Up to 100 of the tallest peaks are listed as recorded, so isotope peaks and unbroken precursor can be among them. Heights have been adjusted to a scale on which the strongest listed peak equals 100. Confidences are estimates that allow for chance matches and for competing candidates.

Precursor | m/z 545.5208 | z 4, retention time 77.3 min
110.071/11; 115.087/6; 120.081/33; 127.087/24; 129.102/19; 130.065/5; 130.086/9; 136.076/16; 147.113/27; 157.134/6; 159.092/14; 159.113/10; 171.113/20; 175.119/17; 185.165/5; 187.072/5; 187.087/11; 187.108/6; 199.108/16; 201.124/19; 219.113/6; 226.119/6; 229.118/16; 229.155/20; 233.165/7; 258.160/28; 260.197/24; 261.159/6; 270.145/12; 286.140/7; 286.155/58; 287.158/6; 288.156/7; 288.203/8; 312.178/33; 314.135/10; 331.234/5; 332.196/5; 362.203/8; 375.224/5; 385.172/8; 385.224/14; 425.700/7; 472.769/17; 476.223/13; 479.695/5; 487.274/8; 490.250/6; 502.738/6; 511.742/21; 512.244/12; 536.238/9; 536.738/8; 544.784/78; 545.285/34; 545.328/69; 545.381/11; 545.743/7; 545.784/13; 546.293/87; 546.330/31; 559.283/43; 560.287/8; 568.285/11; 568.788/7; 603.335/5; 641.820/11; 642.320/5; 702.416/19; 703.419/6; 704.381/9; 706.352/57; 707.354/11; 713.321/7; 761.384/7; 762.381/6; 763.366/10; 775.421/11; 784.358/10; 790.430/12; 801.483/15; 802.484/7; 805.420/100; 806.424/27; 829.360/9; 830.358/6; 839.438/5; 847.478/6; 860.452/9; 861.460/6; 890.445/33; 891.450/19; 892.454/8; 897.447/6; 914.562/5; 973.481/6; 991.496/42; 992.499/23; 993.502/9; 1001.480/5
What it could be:
1. AAGAGNEAAALFLATSGAHAN[Deamidated]HR	0.90
Modified residues: deamidation on N21 | Molecular formula: C92H143N31O31 | Mass error: -1.2 ppm | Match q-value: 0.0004 | Protein match: Rabankyrin-5 (Ankfy1, Q810B6) | Species: Mus musculus
Marked peaks: immonium H = 110.07, a2 = 115.09, immonium F = 120.08, y1 = 175.12, y2 = 312.18, ALF internal = 332.20, y8^2 = 425.70, y9^2 = 476.22, y10-H2O^2 = 502.74, y10^2 = 511.74, y10^2 M+1 = 512.24, y11-H2O^2 = 559.28, y11^2 = 568.29, y11^2 M+1 = 568.79, y12^2 = 641.82, y12^2 M+1 = 642.32, b9 = 713.32, y7 = 763.37, b10 = 784.36, b11 = 897.45

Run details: Source organism: Mus musculus. Recorded for this sample: strain: Min6; material: pancreatic beta cell line cells; treatment: anti-Flag pull-down; extract: Flag immunoprecipitation eluate. Cleavage enzyme: trypsin. Acquired on Orbitrap Fusion Lumos with HCD.